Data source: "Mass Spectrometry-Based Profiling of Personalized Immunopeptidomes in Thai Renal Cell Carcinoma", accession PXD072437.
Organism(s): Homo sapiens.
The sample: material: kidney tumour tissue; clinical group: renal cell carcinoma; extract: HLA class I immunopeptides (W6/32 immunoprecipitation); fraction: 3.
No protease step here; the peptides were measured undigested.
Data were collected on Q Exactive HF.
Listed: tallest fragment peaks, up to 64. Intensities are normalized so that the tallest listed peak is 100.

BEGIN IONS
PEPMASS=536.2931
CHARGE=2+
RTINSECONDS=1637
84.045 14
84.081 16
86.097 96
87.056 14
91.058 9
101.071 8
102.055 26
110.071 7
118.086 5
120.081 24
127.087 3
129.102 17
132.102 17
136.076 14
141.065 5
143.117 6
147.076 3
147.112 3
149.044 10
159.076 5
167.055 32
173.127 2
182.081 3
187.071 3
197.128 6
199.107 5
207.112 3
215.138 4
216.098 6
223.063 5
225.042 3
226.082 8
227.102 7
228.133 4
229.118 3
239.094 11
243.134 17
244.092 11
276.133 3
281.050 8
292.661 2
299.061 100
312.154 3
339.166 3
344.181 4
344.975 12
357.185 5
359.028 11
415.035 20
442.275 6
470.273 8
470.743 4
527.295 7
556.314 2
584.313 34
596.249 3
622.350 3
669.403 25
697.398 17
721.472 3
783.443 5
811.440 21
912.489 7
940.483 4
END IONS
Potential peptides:
1. REALGGINEL (almost certain)
Calculated mass: 1070.5720 Da; Protein match: E3 ubiquitin-protein ligase RNF213 (RNF213, Q63HN8); Observed mass: 1070.572 Da; Order taken from the database: R1-A3
Fragment matches:
132.102  y1
357.185  b3
470.273  b4
527.295  b5
584.313  b6
292.661  b6++
697.398  b7
811.440  b8
940.483  b9
470.743  b9++
243.134  y2-H2O
442.275  a4
669.403  a7
783.443  a8
912.489  a9
228.133  internal-LGG
84.045  imm E-H2O
86.097  imm L/I
87.056  imm N
102.055  imm E